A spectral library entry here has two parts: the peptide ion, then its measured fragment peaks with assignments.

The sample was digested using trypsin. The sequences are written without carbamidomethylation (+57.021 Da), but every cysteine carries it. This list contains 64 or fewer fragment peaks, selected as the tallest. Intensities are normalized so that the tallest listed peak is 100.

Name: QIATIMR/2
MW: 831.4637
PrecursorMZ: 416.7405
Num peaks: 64
83.062 22
83.070 22
84.046 17 immonium Q-17
84.082 5
86.101 39
89.061 11
101.072 11 a1
101.080 5
102.096 5
104.058 17
110.060 5
110.071 5
112.087 11 immonium R-17
115.087 11
116.071 5
128.088 5
129.064 17
130.098 5
133.091 5
141.068 17
141.143 5
145.097 17
152.111 5
152.127 5
157.138 5
158.092 11 y1-17
169.120 5
172.580 5
173.090 17
173.100 5
174.066 11
175.118 33 y1
177.107 5
179.118 5
187.147 22
196.147 100
197.133 50
202.111 17
214.155 39 a2
215.130 11
217.138 17
224.149 11
240.173 11
245.127 11
268.167 22
287.162 17 y5-18^2+
289.131 33 y2-17
289.150 17
295.170 11 b3-18
306.165 33 y2
378.213 22
396.221 17 b4-18
402.224 11 y3-17
407.729 22 precursor-18^2+
419.249 28 y3
476.261 11
503.279 11
520.286 39 y4
573.301 11
573.321 17 y5-18
573.341 11
591.323 89 y5
704.402 17 y6
704.428 11
Certainty: 0.99